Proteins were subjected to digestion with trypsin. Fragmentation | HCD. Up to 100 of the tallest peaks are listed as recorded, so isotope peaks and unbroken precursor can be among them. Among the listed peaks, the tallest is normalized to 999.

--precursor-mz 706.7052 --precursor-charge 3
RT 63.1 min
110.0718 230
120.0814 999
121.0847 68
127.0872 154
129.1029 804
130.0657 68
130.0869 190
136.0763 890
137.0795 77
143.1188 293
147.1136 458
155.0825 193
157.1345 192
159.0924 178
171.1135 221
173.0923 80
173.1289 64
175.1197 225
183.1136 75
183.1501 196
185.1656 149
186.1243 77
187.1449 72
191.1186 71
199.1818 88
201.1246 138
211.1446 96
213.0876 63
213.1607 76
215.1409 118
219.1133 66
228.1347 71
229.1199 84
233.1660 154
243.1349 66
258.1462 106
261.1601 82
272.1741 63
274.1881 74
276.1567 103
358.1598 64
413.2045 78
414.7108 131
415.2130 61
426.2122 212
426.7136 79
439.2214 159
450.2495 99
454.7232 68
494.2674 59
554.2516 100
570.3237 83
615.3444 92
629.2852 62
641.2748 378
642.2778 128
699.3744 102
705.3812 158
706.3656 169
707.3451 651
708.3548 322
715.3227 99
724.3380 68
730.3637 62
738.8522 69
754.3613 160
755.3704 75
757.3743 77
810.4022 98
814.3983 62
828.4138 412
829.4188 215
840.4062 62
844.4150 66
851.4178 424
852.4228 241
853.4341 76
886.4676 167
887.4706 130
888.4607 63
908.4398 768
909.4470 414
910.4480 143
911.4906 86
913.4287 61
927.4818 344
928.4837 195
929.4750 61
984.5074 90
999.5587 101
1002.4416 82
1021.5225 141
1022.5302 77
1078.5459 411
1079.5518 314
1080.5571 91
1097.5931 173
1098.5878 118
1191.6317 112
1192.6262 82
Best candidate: LGKN(+0.98)GVEEVLGLGPLSDYEK
Conf.: 95%
Modifications: deamidation on N4; Molecular formula: C94H152N22O33; Observed mass: 2117.094 Da; Residues whose order the peaks leave open: L1-G2, K3-V6
Matched peaks:
Imm-Y: 136.0763
y1-H2O: 129.1029
y8: 908.4398
y1: 147.1136
y7: 851.4178
y8 isotope: 909.4470
b8: 828.4138
y10: 1078.5459
y5: 641.2748
b9: 927.4818
y10 isotope: 1079.5518
a2: 143.1188
y7 isotope: 852.4228
b2: 171.1135
b8 isotope: 829.4188
y7²⁺: 426.2122
int. PL-CO: 183.1501
b9 isotope: 928.4837
int. GP: 155.0825
y1-NH3: 130.0869
b11: 1097.5931
y6: 754.3613
y3: 439.2214
int. GP-CO: 127.0872
int. VL-CO: 185.1656
y8 2nd isotope: 910.4480
y9: 1021.5225
int. LS: 201.1246
b8²⁺: 414.7108
y5 isotope: 642.2778
b11 isotope: 1098.5878
y11: 1191.6317
y2-H2O: 258.1462
y2: 276.1567
b7: 699.3744
y4: 554.2516
b8-H2O: 810.4022
int. PL: 211.1446
y10 2nd isotope: 1080.5571
int. VE: 229.1199
b6: 570.3237
y11 isotope: 1192.6262
y7²⁺ isotope: 426.7136
int. PLSD: 413.2045
Imm-Y isotope: 137.0795
y9 isotope: 1022.5302
int. GK: 186.1243
int. VL: 213.1607
int. LS-H2O: 183.1136
y6 isotope: 755.3704
int. GLG: 228.1347
y8²⁺: 454.7232
int. VEE: 358.1598
int. LS-CO: 173.1289
b8²⁺ isotope: 415.2130